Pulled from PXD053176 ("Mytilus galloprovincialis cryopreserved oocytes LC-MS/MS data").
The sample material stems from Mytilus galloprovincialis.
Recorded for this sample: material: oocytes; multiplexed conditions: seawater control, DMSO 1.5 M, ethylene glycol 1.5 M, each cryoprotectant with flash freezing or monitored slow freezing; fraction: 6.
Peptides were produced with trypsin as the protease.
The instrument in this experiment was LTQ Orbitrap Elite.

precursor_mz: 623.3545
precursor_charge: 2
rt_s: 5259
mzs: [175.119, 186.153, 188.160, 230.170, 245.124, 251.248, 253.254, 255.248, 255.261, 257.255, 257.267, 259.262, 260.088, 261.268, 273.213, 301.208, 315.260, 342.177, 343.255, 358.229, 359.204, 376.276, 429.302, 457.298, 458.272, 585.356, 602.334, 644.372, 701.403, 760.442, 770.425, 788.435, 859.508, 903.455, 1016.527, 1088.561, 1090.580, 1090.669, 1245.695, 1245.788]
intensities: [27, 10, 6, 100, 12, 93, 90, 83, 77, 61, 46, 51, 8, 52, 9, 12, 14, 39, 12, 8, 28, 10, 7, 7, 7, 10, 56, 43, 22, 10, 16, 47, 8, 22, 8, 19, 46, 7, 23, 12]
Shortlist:
1. [+229.1629]-LSGDVSVPSR (very strong, 99%)
Modified residues: a TMT 6/10/11-plex tag on the N-terminus
Calculated monoisotopic mass: 1244.6928 Da
Intensity explained: 40%
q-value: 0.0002
Source protein: Vitellogenin domain-containing protein (MGAL_10B076141, A0A8B6HLJ4)
Position in protein: 1517-1526
Protein's organism: Mytilus galloprovincialis
Precursor neutral mass: 1244.694 Da
Residues the ladder does not order: S2-D4, P8-S9
Labelled peaks: 230.170 -> cleaved tag; 602.334 -> b4+; 788.435 -> b6+; 644.372 -> y6+; 342.177 -> y3-NH3+; 359.204 -> y3+; 175.119 -> y1+; 1245.695 -> precursor+; 701.403 -> b5+; 903.455 -> y9+; 770.425 -> b6-H2O+; 315.260 -> a1+; 343.255 -> b1+; 245.124 -> y2-NH3+; 760.442 -> a6+; 260.088 -> internal SGD; 458.272 -> y4+